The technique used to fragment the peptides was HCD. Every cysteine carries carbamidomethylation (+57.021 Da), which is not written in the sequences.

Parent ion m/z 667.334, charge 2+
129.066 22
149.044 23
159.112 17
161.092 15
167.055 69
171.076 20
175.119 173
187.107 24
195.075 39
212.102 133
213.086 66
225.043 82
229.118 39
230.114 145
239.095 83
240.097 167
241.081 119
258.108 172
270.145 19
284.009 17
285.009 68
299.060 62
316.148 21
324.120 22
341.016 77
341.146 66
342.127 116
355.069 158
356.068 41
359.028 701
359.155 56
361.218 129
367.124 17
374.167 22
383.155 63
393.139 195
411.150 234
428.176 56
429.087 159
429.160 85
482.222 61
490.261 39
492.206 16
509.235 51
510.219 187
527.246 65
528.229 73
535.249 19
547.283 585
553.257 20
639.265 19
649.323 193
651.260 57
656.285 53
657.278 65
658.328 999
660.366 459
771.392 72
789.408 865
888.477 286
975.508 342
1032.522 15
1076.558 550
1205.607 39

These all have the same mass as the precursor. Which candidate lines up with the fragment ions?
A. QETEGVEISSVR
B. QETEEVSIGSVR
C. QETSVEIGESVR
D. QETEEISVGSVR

C fits best.

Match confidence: 0.99
Annotation:
159.112	int(SV-CO)
175.119	y1+
187.107	int(SV)
229.118	int(VE)
230.114	a2+
240.097	b2-H2O+
241.081	b2-NH3+
258.108	b2+
316.148	int(SVE)
341.146	b3-H2O+
342.127	b3-NH3+
359.155	b3+
361.218	y3+
428.176	b4-H2O+
429.160	b4-NH3+
490.261	y4+
527.246	b5-H2O+
528.229	b5-NH3+
547.283	y5+
656.285	b6-H2O+
657.278	b6-NH3+
658.328	precursor-H2O++
660.366	y6+
771.392	y7-H2O+
789.408	y7+
888.477	y8+
975.508	y9+
1076.558	y10+
1205.607	y11+